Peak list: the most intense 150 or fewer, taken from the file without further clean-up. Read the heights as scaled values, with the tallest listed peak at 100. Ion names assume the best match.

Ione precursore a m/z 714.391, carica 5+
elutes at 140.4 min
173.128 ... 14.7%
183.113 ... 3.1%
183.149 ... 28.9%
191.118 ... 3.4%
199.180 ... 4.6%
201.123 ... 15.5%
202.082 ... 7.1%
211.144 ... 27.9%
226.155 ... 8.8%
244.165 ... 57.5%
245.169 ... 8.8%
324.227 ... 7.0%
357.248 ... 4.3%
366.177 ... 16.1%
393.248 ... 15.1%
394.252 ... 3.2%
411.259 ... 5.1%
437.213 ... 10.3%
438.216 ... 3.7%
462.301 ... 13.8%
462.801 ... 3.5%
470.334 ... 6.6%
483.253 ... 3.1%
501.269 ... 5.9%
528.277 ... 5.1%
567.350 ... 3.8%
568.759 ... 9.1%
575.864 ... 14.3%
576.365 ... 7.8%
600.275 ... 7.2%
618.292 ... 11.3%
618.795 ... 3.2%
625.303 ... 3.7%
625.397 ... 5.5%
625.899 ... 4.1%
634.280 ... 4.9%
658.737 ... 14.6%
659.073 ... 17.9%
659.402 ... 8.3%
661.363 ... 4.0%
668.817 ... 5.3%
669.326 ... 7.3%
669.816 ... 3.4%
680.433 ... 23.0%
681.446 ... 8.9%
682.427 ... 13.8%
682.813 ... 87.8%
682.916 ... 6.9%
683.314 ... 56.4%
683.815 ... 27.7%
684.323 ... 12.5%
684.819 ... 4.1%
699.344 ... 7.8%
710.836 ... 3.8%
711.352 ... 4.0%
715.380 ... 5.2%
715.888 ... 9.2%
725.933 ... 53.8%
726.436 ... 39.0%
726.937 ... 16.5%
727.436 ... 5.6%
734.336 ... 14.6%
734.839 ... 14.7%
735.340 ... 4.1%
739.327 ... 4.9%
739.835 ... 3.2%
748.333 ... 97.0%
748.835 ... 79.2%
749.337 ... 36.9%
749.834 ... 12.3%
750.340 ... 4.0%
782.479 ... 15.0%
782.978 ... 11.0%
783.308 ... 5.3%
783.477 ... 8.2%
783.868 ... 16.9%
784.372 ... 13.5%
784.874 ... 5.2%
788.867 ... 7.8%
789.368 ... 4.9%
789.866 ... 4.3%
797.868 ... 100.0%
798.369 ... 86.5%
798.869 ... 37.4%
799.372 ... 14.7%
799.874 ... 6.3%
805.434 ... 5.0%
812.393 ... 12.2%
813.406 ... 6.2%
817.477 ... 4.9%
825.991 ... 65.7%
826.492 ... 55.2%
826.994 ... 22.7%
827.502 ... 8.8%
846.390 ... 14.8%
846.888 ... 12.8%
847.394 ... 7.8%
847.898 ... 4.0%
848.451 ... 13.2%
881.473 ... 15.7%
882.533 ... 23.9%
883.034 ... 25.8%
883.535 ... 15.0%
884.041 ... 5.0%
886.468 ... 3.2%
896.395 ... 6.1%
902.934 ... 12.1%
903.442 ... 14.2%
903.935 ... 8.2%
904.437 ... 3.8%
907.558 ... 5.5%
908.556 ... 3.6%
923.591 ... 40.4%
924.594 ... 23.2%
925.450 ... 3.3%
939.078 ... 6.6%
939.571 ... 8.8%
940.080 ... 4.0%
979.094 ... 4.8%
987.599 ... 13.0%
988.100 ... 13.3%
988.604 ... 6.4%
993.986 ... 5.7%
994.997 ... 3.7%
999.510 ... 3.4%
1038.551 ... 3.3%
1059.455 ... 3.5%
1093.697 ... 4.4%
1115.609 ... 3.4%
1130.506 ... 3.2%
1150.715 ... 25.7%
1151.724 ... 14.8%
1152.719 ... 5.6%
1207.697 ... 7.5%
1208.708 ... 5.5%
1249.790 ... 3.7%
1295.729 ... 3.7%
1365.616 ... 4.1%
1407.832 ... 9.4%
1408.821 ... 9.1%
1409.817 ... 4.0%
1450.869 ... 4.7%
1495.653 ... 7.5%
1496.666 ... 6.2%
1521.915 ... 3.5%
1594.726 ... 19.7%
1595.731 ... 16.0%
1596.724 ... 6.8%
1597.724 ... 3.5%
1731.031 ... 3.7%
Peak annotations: 183.149 = int PL-CO; 201.123 = a2; 202.082 = int SN; 211.144 = int PL; 226.155 = y2-H2O; 244.165 = y2; 245.169 = y2+i; 324.227 = int PLI; 357.248 = y3; 366.177 = b3; 411.259 = int PLIS; 437.213 = b4; 438.216 = b4+i; 462.301 = y8²⁺; 462.801 = y8²⁺+i; 470.334 = y4; 567.350 = y5-H2O; 575.864 = y11²⁺; 576.365 = y11²⁺+i; 600.275 = b5; 618.292 = b12²⁺; 618.795 = b12²⁺+i; 625.397 = y12²⁺; 625.899 = y12²⁺+i; 658.737 = y19³⁺; 659.073 = y19³⁺+i; 659.402 = y19³⁺+2i; 680.433 = int PLKDLL; 682.813 = b13²⁺; 683.314 = b13²⁺+i; 683.815 = b13²⁺+2i; 684.323 = b13²⁺+3i; 699.344 = b6; 725.933 = y14²⁺; 726.436 = y14²⁺+i; 726.937 = y14²⁺+2i; 727.436 = y14²⁺+3i; 739.327 = b14-H2O²⁺; 739.835 = b14-H2O²⁺+i; 748.333 = b14²⁺; 748.835 = b14²⁺+i; 749.337 = b14²⁺+2i; 749.834 = b14²⁺+3i; 782.479 = y15²⁺; 782.978 = y15²⁺+i; 783.477 = y15²⁺+2i; 788.867 = b15-H2O²⁺; 789.368 = b15-H2O²⁺+i; 789.866 = b15-H2O²⁺+2i; 797.868 = b15²⁺; 798.369 = b15²⁺+i; 798.869 = b15²⁺+2i; 799.372 = b15²⁺+3i; 817.477 = y16-NH3²⁺; 825.991 = y16²⁺; 826.492 = y16²⁺+i; 826.994 = y16²⁺+2i; 827.502 = y16²⁺+3i; 846.390 = b16²⁺; 846.888 = b16²⁺+i; 847.394 = b16²⁺+2i; 847.898 = b16²⁺+3i; 882.533 = y17²⁺; 883.034 = y17²⁺+i; 883.535 = y17²⁺+2i; 884.041 = y17²⁺+3i; 902.934 = b17²⁺; 903.442 = b17²⁺+i; 923.591 = y8; 924.594 = y8+i; 939.078 = y18²⁺; 979.094 = y19-NH3²⁺; 987.599 = y19²⁺; 988.100 = y19²⁺+i; 988.604 = y19²⁺+2i; 993.986 = b19-H2O²⁺; 1093.697 = y10; 1150.715 = y11; 1151.724 = y11+i; 1152.719 = y11+2i; 1249.790 = y12; 1450.869 = y14; 1495.653 = b14; 1496.666 = b14+i; 1594.726 = b15; 1595.731 = b15+i; 1596.724 = b15+2i; 1597.724 = b15+3i
Interpretation: DIHAYVIGGHGDEMVPLISISNVGGIPLKDLLPK, 0.98
Modified residues: none
Monoisotopic mass: 3566.9171 Da
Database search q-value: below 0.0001
Protein: Malate dehydrogenase 1 (mdh1, O67655)
Position in protein: 181-214
Protein's organism: Aquifex aeolicus
Measured neutral mass: 3566.919 Da
Residues whose order the peaks leave open: D1-H3, I7-D12, S21-N22, G25-I26, P27-D30, P33-K34

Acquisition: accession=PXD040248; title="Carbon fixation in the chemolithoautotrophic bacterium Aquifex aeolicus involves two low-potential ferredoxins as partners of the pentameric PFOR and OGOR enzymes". Sample species: Aquifex aeolicus. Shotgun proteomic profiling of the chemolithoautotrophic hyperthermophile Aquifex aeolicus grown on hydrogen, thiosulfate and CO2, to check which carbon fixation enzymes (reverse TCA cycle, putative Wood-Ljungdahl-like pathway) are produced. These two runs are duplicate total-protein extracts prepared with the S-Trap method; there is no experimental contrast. Protease: trypsin. Peptides were fragmented with HCD and the spectra were recorded on Q Exactive.